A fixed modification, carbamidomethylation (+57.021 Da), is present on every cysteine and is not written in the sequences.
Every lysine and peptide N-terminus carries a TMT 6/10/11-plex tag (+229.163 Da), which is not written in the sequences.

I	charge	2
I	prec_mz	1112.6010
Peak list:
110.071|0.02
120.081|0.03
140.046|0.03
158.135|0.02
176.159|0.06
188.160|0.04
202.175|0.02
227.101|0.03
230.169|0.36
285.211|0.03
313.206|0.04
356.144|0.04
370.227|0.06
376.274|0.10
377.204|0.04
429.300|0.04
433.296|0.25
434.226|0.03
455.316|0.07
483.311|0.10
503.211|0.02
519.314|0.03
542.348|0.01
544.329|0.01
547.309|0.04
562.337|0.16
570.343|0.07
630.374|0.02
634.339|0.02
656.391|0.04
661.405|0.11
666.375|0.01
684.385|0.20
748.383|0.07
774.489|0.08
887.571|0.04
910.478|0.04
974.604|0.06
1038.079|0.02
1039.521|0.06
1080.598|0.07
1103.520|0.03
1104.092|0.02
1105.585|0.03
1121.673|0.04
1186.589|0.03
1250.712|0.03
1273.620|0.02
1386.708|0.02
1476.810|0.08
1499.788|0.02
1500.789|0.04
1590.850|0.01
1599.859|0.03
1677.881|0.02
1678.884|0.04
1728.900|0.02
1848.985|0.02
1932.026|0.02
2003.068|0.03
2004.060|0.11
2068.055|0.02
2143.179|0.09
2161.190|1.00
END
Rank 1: M[Oxidation]GISNPEEFSLLVEGK
Probability correct: 0.99
Chemical formula: C93[13C]8H164N20[15N]2O31S
Precursor mass error: +0.5 ppm
Matched intensity: 55%
Cleavages seen: 14 of 15
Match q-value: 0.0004
Taxon: Nematostella vectensis
Stretches of unproven order: P6-E7
Assigned peaks:
120.081	F immonium
230.169	intact tag
356.144	int(PEE)
370.227	b2-64
376.274	y1
377.204	b1
433.296	y2
434.226	b2
483.311	b3-64
503.211	int(PEEF)
519.314	a3
544.329	y3-18
547.309	b3
562.337	y3
570.343	b4-64
634.339	b4
661.405	y4
684.385	b5-64
748.383	b5
774.489	y5
887.571	y6
910.478	b7-64
974.604	y7
1039.521	b8-64
1080.598	prec-64^2
1103.520	b8
1104.092	prec-17^2
1121.673	y8
1186.589	b9-64
1250.712	y9
1273.620	b10-64
1386.708	b11-64
1476.810	y11
1499.788	b12-64
1590.850	y12
1677.881	y13

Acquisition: The biological material was derived from Nematostella vectensis. The sample: material: decellularized mesoglea (extracellular matrix). The peptides come from proteins digested with trypsin. MS instrument: Q Exactive.